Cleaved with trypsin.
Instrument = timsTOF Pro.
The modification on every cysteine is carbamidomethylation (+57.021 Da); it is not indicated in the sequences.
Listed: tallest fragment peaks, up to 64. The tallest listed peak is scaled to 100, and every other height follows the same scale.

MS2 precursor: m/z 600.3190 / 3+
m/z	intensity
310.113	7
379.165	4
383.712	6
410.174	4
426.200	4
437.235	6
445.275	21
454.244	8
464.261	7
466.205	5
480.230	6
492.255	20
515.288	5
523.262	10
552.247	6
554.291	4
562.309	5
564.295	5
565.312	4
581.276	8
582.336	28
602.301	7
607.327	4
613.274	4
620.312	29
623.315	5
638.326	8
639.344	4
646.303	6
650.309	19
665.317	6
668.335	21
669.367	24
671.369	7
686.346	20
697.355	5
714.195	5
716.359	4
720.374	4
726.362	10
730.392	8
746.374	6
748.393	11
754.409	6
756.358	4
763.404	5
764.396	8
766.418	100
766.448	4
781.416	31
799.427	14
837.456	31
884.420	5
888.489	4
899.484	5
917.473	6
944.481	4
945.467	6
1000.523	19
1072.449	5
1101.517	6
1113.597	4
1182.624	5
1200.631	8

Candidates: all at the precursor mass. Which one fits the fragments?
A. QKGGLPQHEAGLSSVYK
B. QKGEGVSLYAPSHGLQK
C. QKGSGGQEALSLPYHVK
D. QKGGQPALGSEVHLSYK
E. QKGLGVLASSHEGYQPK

It's B: QKGEGVSLYAPSHGLQK.

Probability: 0.99
Peak labels: 383.712 = y7++ | 426.200 = b4-NH3+ | 445.275 = y4+ | 492.255 = y9-NH3++ | 565.312 = y5-NH3+ | 582.336 = y5+ | 620.312 = PSHGLQ internal | 668.335 = b7-H2O+ | 669.367 = y6+ | 686.346 = b7+ | 766.418 = y7+ | 781.416 = b8-H2O+ | 799.427 = b8+ | 837.456 = y8+ | 944.481 = b9-H2O+ | 945.467 = b9-NH3+ | 1000.523 = y9+ | 1113.597 = y10+ | 1182.624 = y11-H2O+ | 1200.631 = y11+